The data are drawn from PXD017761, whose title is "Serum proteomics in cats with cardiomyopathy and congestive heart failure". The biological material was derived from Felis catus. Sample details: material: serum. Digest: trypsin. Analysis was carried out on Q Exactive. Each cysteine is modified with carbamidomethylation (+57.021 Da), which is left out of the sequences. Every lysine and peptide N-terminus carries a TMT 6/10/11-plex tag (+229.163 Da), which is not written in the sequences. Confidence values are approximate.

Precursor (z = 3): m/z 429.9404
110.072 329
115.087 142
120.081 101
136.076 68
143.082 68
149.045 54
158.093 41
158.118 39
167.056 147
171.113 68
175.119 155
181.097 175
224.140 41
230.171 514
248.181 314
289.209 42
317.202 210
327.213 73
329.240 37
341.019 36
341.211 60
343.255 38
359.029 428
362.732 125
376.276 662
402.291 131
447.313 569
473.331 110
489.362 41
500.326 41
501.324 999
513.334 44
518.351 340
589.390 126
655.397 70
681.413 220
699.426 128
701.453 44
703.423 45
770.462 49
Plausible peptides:
1) SLAPTAAAK (high)
Elemental formula: C52[13C]8H104N12[15N]2O16
Calculated monoisotopic mass: 1286.7964 Da
Precursor mass error: +2.3 ppm
Matched intensity: 62%
Protein's organism: Felis catus
Identified fragments:
110.072 329 n/a
115.087 142 internal AA-CO
120.081 101 n/a
136.076 68 n/a
143.082 68 internal AA
149.045 54 n/a
158.093 41 n/a
158.118 39 n/a
167.056 147 n/a
171.113 68 n/a
175.119 155 n/a
181.097 175 n/a
224.140 41 n/a
230.171 514 cleaved tag
248.181 314 n/a
289.209 42 a1
317.202 210 b1
327.213 73 n/a
329.240 37 n/a
341.019 36 n/a
341.211 60 n/a
343.255 38 n/a
359.029 428 n/a
362.732 125 n/a
376.276 662 y1
402.291 131 a2
447.313 569 y2
473.331 110 a3
489.362 41 n/a
500.326 41 n/a
501.324 999 b3
513.334 44 n/a
518.351 340 y3
589.390 126 y4
655.397 70 n/a
681.413 220 b5-H2O
699.426 128 b5
701.453 44 n/a
703.423 45 n/a
770.462 49 b6